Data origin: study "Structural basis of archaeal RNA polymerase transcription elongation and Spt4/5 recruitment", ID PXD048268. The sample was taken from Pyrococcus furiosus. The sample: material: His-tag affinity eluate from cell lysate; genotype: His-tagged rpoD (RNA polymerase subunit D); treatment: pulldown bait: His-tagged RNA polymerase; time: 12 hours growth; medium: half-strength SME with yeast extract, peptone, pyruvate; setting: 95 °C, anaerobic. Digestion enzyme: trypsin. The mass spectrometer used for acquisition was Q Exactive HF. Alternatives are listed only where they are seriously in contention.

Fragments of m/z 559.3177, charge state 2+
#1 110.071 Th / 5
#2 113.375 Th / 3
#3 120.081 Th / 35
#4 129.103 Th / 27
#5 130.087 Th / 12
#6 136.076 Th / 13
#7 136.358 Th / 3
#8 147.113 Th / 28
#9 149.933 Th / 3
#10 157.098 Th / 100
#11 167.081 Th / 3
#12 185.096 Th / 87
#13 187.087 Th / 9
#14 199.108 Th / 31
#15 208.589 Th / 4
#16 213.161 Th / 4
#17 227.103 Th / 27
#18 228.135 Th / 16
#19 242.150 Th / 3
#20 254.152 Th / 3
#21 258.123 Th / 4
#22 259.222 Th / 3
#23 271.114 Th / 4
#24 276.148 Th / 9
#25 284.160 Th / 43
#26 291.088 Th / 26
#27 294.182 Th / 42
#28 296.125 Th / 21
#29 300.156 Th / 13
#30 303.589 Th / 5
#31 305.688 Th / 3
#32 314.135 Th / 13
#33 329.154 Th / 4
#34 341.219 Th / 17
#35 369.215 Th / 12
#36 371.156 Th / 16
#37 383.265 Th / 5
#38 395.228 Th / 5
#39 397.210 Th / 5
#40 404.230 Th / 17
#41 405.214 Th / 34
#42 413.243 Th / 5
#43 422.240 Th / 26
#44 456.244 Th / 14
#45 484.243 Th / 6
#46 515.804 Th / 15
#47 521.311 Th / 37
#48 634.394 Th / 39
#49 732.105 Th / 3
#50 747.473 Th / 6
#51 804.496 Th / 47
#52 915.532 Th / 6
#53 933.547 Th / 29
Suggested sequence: SPEGIIVQFK (prob. 99%)
Chemical formula: C52H84N12O15 | Matched intensity: 73% | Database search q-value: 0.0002 | Stretches of unproven order: none
Assigned peaks:
F immonium: 120.08
y1-H2O: 129.10
y1-NH3: 130.09
y1: 147.11
a2: 157.10
b2-H2O: 167.08
int. PE-CO: 199.11
int. IV: 213.16
int. PE: 227.10
int. VQ: 228.14
y2: 294.18
b3-H2O: 296.13
int. EGI: 300.16
b3: 314.14
int. IVQ: 341.22
b4: 371.16
int. GIIV: 383.27
int. PEGI: 397.21
y3-H2O: 404.23
y3-NH3: 405.21
int. EGII: 413.24
y3: 422.24
a5: 456.24
b5: 484.24
y9++: 515.80
y4: 521.31
y5: 634.39
y6: 747.47
y7: 804.50
y8-H2O: 915.53
y8: 933.55